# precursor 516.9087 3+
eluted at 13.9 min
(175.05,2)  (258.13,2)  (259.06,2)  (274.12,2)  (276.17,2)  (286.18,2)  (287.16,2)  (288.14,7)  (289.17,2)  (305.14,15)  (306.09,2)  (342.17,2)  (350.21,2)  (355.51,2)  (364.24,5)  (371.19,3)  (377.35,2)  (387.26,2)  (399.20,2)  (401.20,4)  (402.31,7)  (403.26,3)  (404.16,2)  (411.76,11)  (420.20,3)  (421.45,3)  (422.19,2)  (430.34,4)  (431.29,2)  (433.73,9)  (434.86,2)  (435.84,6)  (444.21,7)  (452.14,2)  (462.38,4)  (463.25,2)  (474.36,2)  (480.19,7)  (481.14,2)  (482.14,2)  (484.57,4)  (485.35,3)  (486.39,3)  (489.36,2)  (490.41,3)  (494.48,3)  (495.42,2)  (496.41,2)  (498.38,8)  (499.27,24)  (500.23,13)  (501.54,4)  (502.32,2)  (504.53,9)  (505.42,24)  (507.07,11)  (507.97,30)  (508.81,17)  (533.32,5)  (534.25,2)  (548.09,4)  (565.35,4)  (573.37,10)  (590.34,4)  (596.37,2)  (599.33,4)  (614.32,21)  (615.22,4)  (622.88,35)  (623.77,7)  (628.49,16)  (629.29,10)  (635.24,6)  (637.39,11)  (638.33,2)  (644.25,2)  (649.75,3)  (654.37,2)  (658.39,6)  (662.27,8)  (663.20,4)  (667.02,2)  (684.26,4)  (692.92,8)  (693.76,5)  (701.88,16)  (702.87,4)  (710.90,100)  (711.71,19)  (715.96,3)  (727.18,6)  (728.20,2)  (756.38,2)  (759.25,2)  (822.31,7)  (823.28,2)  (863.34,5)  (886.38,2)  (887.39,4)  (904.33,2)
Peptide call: KFQGEHC[Carbamidomethyl]EIDASK, 99%
Modified residues: carbamidomethylation on C7; Calculated mass: 1547.7038 Da; Mass error: +0.3 ppm; Cleavages seen: 9 of 12; Organism: Mus musculus; Observed mass: 1547.704 Da; Order taken from the database: G4-E5, A11-K13
Labelled peaks:
| m/z | ion |
|---|---|
| 305.14 | y3 |
| 411.76 | y7^2+ |
| 420.20 | y4 |
| 533.32 | y5 |
| 534.25 | y5 M+1 |
| 573.37 | y10^2+ |
| 590.34 | b5 |
| 622.88 | b10^2+ |
| 628.49 | y11-H2O^2+ |
| 637.39 | y11^2+ |
| 662.27 | y6 |
| 663.20 | y6 M+1 |
| 701.88 | b12^2+ or y12-H2O^2+ |
| 710.90 | y12^2+ |
| 822.31 | y7 |
| 823.28 | y7 M+1 |
| 887.39 | b7 |

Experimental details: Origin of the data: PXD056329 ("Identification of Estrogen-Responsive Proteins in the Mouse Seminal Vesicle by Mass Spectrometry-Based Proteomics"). The biological material was derived from Mus musculus. Sample details: strain: CD-1; material: seminal vesicle; health: orchidectomized; treatment: vehicle (corn oil); time: 5 days daily injection, 24 h after last dose. The peptides result from digestion with trypsin. Tandem mass spectra were obtained on LTQ Orbitrap Velos. Fragment m/z values are accurate only to about 0.5.